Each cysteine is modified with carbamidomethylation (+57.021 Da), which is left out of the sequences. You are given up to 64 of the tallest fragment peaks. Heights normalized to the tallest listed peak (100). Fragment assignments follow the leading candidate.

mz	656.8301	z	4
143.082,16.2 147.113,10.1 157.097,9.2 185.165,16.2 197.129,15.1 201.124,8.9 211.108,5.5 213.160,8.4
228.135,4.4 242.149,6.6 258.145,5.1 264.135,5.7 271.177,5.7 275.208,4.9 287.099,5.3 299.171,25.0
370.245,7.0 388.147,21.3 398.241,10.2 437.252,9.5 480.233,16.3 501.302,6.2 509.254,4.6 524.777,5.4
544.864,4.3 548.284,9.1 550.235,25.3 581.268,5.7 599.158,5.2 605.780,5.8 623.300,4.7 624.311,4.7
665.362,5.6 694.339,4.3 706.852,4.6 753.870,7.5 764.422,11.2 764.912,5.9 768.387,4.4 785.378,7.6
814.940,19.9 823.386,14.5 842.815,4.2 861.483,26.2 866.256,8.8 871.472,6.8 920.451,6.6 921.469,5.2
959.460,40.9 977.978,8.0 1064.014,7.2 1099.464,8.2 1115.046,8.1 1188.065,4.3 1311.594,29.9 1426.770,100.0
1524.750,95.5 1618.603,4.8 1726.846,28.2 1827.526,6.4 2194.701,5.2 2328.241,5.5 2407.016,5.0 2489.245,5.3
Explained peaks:
147.113 y1 +K
275.208 y2 +K
501.302 y4 +PE
959.460 y8
480.233 y8(2+)
1524.750 y13
1726.846 y15 +TT
977.978 y17(2+) +DI
143.082 b2 +AA
242.149 b3 +V
299.171 b4 +G
398.241 b5 +V
785.378 b9
764.422 y7-H3PO4
861.483 y8-H3PO4
665.362 y12-H3PO4(2+)
1426.770 y13-H3PO4
753.870 y13-H2O(2+)
814.940 y15-H3PO4(2+)
871.472 y16-H3PO4(2+)
921.469 b19-H2O(2+)
271.177 a4
370.245 a5
157.097 internal VG
201.124 internal VT
228.135 internal AVG
258.145 internal KE
287.099 internal GND
388.147 internal TGND
437.252 internal PPNK
Possible peptides: {"AAVGVTGNDITTPPNKEPPPS[+79.9663]PEKK": 0.90}
PTMs: phosphorylation on S21; Molecular formula: C111H183N30O41P; Calculated mass: 2623.2895 Da; Bond coverage: 12 of 24; Taxon: Mus musculus

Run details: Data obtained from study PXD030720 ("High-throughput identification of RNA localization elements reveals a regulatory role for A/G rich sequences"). Taxonomy: Mus musculus. Experimental condition: material: RNA pull-down eluate from differentiated neuronal cell lysate; extract: desthiobiotinylated RNA affinity purification. Digestion was done with trypsin. Instrument used: Q Exactive HF. Fragment m/z values are singly charged equivalents where a charge could be assigned, and as recorded otherwise.